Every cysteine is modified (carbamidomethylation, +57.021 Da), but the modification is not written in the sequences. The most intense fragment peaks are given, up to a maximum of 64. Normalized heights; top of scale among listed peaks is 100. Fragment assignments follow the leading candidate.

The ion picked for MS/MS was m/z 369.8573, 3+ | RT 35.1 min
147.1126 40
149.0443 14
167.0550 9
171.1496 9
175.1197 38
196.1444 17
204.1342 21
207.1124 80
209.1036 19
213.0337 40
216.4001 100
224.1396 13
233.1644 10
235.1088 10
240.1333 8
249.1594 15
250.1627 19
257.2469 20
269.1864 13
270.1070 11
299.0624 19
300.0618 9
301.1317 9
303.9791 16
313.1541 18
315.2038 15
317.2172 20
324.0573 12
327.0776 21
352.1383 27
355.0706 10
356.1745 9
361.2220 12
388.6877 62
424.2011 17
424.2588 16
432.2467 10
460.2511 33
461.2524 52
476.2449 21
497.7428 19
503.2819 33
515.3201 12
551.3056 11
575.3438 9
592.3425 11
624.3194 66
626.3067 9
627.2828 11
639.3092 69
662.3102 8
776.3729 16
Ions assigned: 175.1197 (y1 +R), 361.2220 (y3 +VS), 476.2449 (y4 +D), 639.3092 (y5 +Y), 776.3729 (y6 +H), 388.6877 (y6(2+)), 424.2011 (y7(2+) +A), 497.7428 (y8(2+) +F), 233.1644 (a2), 356.1745 (FAH internal)
Peptide call: IFAHYDVSR
Estimated probability: 99%
Runners-up: n/a
Theoretical neutral mass: 1106.5509 Da | Precursor error: -0.7 ppm | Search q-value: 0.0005 | From protein: Secretagogin (scgn, Q5XJX1) | Protein positions: 201-209 | Organism: Danio rerio | Stretches of unproven order: V7-S8

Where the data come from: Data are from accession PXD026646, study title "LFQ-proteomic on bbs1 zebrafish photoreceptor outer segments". Sample organism: Danio rerio. Experimental condition: material: photoreceptor outer segments (retina); genotype: bbs1 knockout; time: adult, 5 months; extract: sucrose gradient enriched outer segments. Proteins were cut into peptides with trypsin. Spectra were recorded on Q Exactive HF using HCD fragmentation.